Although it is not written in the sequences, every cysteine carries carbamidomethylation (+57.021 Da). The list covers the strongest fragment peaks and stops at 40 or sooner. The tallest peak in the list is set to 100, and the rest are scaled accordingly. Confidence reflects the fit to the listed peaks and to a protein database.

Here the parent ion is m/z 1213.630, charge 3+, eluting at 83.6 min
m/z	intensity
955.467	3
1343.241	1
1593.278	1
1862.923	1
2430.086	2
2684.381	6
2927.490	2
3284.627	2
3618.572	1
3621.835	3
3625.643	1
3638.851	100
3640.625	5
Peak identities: 1862.923 is y18, 2684.381 is y26, 2927.490 is y29 +GGE, 1593.278 is y31^2 +EE, 3284.627 is y32 +V, 955.467 is b9, 3638.851 is precursor
Likeliest peptide: LQIVEEGGEPEAIINALGPKPNIPAGAPDDETVER, tentative
Neutral mass: 3637.868 Da

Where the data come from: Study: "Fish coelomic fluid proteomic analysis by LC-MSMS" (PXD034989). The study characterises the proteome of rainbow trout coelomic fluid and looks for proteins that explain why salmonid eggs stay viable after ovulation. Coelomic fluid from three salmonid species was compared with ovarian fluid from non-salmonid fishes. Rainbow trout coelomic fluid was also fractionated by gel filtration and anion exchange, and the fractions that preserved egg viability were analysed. For digestion, trypsin was used. Instrument = timsTOF Pro.